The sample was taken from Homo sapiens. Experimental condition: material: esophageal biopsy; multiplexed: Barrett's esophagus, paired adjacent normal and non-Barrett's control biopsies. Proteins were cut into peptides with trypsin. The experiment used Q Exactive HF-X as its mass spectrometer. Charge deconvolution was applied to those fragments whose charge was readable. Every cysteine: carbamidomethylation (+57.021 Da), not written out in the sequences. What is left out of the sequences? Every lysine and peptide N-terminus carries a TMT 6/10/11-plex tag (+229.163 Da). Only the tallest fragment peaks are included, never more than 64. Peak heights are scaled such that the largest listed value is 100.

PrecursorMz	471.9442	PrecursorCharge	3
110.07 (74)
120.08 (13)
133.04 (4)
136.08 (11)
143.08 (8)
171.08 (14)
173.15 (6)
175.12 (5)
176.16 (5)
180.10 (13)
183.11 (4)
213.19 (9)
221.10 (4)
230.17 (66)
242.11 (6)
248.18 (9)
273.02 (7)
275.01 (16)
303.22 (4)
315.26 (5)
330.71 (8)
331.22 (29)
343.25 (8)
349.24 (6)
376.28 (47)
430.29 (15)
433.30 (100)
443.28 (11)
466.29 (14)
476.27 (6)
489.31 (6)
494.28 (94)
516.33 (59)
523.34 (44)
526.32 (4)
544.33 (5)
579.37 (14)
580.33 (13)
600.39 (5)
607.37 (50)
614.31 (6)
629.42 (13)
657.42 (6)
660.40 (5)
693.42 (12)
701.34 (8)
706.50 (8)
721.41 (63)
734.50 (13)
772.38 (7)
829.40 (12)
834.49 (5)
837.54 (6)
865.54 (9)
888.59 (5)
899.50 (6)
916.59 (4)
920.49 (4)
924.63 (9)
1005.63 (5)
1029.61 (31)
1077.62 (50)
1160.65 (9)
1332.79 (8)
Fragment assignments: 136.08 = imm Y, 230.17 = cleaved tag, 303.22 = a1, 331.22 = b1, 376.28 = y1, 433.30 = y2, 466.29 = a2, 476.27 = b2-H2O, 494.28 = b2, 516.33 = y3-CH4SO, 579.37 = a3, 580.33 = y3, 607.37 = b3, 629.42 = y4-CH4SO, 693.42 = y4, 721.41 = b4, 834.49 = b5
Interpretation: TYLNLM[+15.9949]GK
Probability: 99%
Mods: oxidation on M6; Monoisotopic mass: 1412.8103 Da; Bond coverage: 7 of 7; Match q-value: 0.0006; Protein: Plakophilin-1 (PKP1, Q13835); Position in protein: 551-558; Species: Homo sapiens; Observed mass: 1412.811 Da; Residues the ladder does not order: none